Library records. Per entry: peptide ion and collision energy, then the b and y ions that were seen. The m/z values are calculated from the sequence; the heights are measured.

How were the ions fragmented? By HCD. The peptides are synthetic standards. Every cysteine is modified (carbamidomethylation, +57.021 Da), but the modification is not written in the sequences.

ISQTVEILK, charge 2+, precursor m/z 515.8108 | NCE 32
147.113	36	y1
201.123	56	b2
260.197	40	y2
301.200	2	y5(2+)
329.182	4	b3
351.723	1	y6(2+)
373.281	28	y3
415.753	7	y7(2+)
430.230	4	b4
459.269	2	y8(2+)
502.324	35	y4
529.298	2	b5
601.392	28	y5
658.341	9	b6
702.440	66	y6
771.425	6	b7
830.498	36	y7
917.530	100	y8

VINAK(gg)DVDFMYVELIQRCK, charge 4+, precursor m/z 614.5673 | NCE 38
147.113	19	y1
213.160	51	b2
307.143	9	y2
398.240	5	b4
409.239	5	y6(2+)
463.245	12	y3
473.761	15	y7(2+)
523.295	23	y8(2+)
591.303	49	y4
604.826	30	y9(2+)
640.378	5	b5
670.347	18	y10(2+)
704.387	54	y5
743.881	17	y11(2+)
755.405	8	b6
770.385	8	b18(3+)
801.394	20	y12(2+)
817.471	52	y6
850.929	6	y13(2+)
908.442	17	y14(2+)
946.514	100	y7
1029.511	5	y15(2+)
1045.582	56	y8
1208.646	38	y9
1339.686	12	y10

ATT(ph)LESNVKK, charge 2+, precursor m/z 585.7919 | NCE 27
147.113	46	y1
173.092	25	b2
275.208	21	y2
354.106	28	b3
499.750	12	y8(2+)
550.273	20	y9(2+)
575.351	61	y5
596.233	10	b5
704.394	100	y6
817.478	69	y7
896.376	10	b8
998.492	13	y8

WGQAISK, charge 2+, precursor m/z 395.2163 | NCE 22
147.113	8	y1
234.145	17	y2
244.108	7	b2
347.229	5	y3
372.167	3	b3
418.266	14	y4
443.204	3	b4
546.325	17	y5
556.288	2	b5
603.346	100	y6

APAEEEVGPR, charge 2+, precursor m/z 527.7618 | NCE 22
169.097	15	b2
240.134	8	b3
272.172	3	y2
329.193	13	y3
369.177	8	b4
428.262	6	y4
443.717	6	y8(2+)
492.243	100	y9(2+)
498.219	4	b5
557.304	7	y5
627.262	4	b6
686.347	14	y6
726.330	6	b7
783.352	1	b8
815.389	11	y7
886.427	27	y8
983.479	2	y9

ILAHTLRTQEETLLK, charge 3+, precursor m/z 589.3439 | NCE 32
147.113	46	y1
187.144	22	y3(2+)
227.175	34	b2
260.197	24	y2
298.213	3	b3
373.281	4	y3
435.271	4	b4
474.329	4	y4
536.319	1	b5
559.314	1	y9(2+)
582.330	6	b10(2+)
603.371	3	y5
615.856	13	y10(2+)
646.852	12	b11(2+)
666.380	48	y11(2+)
697.375	42	b12(2+)
732.414	4	y6
734.910	45	y12(2+)
753.917	9	b13(2+)
770.428	100	y13(2+)
810.459	3	b14(2+)
826.970	25	y14(2+)
961.520	3	y8
1393.743	6	b12

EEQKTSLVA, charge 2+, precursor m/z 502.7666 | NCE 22
189.123	63	y2
259.092	13	b2
302.207	4	y3
387.151	6	b3
408.709	23	b7(2+)
458.243	48	b8(2+)
618.382	15	y6
703.326	4	b6
746.441	23	y7
816.410	100	b7
915.478	15	b8

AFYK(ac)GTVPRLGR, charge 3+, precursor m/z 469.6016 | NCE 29
175.119	1	y1
219.113	6	b2
299.693	2	y5(2+)
349.227	2	y6(2+)
399.751	2	y7(2+)
428.262	40	y8(2+)
513.314	43	y9(2+)
594.846	100	y10(2+)
598.378	1	y5
668.380	7	y11(2+)
855.516	1	y8

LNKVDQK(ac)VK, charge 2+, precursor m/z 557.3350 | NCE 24
147.113	21	y1
228.134	30	b2
246.181	6	y2
356.229	19	b3
416.287	7	y3
434.748	7	b7(2+)
443.771	100	y7(2+)
455.298	32	b4
484.282	6	b8(2+)
500.793	75	y8(2+)
544.345	29	y4
570.325	22	b5
659.372	67	y5
698.383	3	b6
758.441	95	y6
868.489	8	b7
886.536	45	y7
967.557	20	b8
1000.579	2	y8